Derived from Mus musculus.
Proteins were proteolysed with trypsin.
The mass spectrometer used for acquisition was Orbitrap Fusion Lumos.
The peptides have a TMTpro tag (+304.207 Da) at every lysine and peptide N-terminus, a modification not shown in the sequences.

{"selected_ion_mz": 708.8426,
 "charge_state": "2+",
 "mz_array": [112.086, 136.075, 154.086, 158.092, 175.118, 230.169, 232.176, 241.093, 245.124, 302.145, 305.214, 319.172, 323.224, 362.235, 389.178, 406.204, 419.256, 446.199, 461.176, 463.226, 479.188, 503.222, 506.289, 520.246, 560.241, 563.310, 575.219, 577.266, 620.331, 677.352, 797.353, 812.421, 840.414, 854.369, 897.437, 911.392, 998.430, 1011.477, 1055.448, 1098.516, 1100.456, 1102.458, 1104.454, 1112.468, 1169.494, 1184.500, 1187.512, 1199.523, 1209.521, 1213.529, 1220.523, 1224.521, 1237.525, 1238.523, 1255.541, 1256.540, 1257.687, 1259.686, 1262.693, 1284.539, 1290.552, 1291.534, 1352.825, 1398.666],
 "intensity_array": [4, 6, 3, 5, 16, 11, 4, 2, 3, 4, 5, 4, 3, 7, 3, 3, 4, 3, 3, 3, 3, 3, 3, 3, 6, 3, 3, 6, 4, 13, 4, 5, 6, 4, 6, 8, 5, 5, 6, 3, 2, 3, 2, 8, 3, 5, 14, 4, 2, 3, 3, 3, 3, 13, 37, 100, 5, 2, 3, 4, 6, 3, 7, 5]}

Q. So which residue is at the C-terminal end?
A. R (arginine).

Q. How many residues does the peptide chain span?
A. Its length is 14 residues.

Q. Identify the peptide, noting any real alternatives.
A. GGSGGGYGSGGGSR
Posterior probability: 98%

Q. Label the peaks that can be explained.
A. 112.09 -> Imm-R-NH3, 136.08 -> Imm-Y, 158.09 -> y1-NH3, 175.12 -> y1, 245.12 -> y2-NH3, 302.15 -> y3-NH3, 305.21 -> cleaved tag, 319.17 -> y3, 362.24 -> b1, 419.26 -> b2, 503.22 -> y6-NH3, 506.29 -> b3, 520.25 -> y6, 560.24 -> y7-NH3, 563.31 -> b4, 577.27 -> y7, 620.33 -> b5, 677.35 -> b6, 797.35 -> y9, 812.42 -> a7, 840.41 -> b7, 854.37 -> y10, 897.44 -> b8, 911.39 -> y11, 998.43 -> y12, 1055.45 -> y13, 1098.52 -> b11

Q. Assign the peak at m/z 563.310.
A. The ion b4 gives the peak at m/z 563.310; it corresponds to the first 4 residues (GGSG), charge 1+.